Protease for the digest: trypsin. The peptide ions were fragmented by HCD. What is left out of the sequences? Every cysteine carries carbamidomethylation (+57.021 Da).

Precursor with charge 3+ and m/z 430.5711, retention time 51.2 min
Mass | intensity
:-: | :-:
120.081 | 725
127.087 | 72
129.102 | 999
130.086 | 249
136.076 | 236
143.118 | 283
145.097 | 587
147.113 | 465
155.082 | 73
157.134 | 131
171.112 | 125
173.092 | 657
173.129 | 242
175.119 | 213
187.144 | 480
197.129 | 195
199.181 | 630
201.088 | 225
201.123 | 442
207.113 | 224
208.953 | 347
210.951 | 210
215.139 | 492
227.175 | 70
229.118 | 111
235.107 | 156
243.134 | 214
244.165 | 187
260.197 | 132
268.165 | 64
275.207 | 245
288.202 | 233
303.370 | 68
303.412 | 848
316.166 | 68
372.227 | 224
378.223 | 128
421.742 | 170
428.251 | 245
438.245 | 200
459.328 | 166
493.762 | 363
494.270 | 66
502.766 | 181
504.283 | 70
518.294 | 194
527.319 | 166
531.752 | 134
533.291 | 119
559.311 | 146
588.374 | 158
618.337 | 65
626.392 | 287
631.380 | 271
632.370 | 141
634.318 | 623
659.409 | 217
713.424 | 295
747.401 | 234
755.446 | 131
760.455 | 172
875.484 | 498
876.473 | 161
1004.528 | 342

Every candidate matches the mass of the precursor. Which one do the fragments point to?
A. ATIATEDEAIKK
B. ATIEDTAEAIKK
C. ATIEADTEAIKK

B, namely ATIEDTAEAIKK. The b and y ions that match come to 8 for A, 12 for B and 10 for C.

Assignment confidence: very high, 99%
Identified fragments: 129.102 y1-H2O, 130.086 y1-NH3, 145.097 a2, 147.113 y1, 155.082 b2-H2O, 173.092 b2, 268.165 b3-H2O, 275.207 y2, 438.245 y8²⁺, 459.328 y4, 493.762 y9-H2O²⁺, 502.766 y9²⁺, 559.311 y10²⁺, 588.374 y5, 659.409 y6, 760.455 y7, 875.484 y8, 1004.528 y9